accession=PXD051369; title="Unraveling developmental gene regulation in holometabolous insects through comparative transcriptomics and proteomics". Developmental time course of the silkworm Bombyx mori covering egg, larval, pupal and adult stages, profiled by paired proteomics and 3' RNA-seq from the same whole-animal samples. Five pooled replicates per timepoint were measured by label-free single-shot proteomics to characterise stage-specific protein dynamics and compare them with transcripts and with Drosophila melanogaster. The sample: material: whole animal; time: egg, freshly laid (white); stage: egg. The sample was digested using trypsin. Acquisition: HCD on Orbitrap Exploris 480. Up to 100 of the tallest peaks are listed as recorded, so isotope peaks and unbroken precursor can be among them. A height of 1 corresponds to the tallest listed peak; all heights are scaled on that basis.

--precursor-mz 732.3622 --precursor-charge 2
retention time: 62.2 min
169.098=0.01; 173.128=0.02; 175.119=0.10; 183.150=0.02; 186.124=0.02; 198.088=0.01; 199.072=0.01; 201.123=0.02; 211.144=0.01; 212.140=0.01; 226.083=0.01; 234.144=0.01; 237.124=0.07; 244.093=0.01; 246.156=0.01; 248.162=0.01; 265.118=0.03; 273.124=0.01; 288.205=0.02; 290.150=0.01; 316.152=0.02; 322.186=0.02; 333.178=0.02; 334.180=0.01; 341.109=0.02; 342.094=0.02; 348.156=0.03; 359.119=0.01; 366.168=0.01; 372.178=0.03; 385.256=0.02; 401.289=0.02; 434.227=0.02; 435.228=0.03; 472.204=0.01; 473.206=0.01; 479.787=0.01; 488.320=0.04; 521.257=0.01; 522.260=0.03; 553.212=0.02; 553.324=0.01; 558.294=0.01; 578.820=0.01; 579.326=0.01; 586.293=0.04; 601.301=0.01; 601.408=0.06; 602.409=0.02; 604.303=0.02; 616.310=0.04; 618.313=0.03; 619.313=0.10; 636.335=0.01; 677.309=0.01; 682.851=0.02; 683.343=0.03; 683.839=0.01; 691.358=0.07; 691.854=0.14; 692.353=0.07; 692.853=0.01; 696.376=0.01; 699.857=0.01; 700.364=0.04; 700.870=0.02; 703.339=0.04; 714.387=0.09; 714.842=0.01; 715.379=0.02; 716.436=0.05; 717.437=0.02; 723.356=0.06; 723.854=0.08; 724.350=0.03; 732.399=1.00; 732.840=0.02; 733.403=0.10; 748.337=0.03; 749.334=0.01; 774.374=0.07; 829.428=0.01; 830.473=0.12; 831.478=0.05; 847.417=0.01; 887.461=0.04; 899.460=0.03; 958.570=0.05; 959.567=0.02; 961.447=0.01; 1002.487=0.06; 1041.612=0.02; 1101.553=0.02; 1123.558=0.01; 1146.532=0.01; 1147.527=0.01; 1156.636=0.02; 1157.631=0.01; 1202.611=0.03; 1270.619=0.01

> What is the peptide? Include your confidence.
#1 QDDM(+15.99)KNDLSLLR - very high

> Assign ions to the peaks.
175.12 y1, 226.08 b2-H2O, 244.09 b2, 288.21 y2, 316.15 int DLS, 341.11 b3-H2O, 342.09 b3-NH3, 359.12 b3, 401.29 y3, 479.79 y8^2, 488.32 y4, 601.41 y5, 602.41 y5 isotope, 700.36 precursor-CH4SO^2, 700.87 precursor-CH4SO^2 isotope, 716.44 y6, 717.44 y6 isotope, 723.36 precursor-H2O^2, 723.85 precursor-NH3^2, 724.35 precursor-NH3^2 isotope, 830.47 y7, 831.48 y7 isotope, 958.57 y8, 959.57 y8 isotope, 1041.61 y9-CH4SO, 1156.64 y10-CH4SO, 1157.63 y10-CH4SO isotope, 1202.61 y10-H2O